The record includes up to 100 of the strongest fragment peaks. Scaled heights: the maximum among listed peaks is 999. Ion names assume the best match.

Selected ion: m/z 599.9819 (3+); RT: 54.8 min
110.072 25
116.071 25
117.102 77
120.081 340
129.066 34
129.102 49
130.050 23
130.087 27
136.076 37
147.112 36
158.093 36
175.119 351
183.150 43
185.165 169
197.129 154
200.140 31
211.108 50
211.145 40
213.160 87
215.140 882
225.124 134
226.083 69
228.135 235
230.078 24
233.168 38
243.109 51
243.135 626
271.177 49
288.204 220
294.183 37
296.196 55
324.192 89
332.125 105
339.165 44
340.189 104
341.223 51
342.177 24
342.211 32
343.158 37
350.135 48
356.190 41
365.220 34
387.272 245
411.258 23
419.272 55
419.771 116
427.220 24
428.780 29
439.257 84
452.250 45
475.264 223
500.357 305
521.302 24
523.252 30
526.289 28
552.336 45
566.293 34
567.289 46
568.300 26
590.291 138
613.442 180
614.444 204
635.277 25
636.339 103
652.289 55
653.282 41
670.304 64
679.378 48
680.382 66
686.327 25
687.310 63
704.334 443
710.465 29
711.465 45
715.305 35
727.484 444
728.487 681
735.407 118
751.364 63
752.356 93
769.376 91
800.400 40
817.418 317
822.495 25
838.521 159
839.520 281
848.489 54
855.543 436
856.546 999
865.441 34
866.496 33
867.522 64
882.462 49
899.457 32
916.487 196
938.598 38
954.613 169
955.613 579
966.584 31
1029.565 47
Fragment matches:
y_1 175.119
y_5 475.264
y_6 590.291
y_7 704.334
y_8 817.418
y_9 916.487
y_10 1029.565
b_6 670.304
b_7 769.376
b_8 882.462
y_1-17 158.093
y_7-18 686.327
y_7-17 687.310
y_9-17 899.457
b_2-18 226.083
b_5-18 523.252
b_6-18 652.289
b_6-17 653.282
b_7-18 751.364
Assignment: ENSPLEVIVINDSGGVR (prob. 99%)
Formula: C76H128N22O28 | Theoretical neutral mass: 1796.9268 Da | Backbone bonds with an ion: 8 of 16 | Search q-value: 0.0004 | Precursor neutral mass: 1796.924 Da
Probably mixed in: ELVQNLLVLR (2+, m/z 598.87): b_2 243.135, y_2 288.204, y_3 387.272, y_4 500.357, y_5 613.442, y_6 727.484, y_7 855.543, y_8 954.613

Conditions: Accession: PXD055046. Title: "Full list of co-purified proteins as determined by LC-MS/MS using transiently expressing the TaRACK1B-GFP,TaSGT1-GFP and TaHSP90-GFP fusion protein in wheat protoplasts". Sample: Triticum aestivum. Sample details: material: protoplasts; genotype: transient expression of TaSGT1-GFP; treatment: bait TaSGT1-GFP; time: 16 h after transfection; extract: immunoprecipitation eluate. Peptides were generated by digestion with trypsin. Note that fragmentation was by HCD.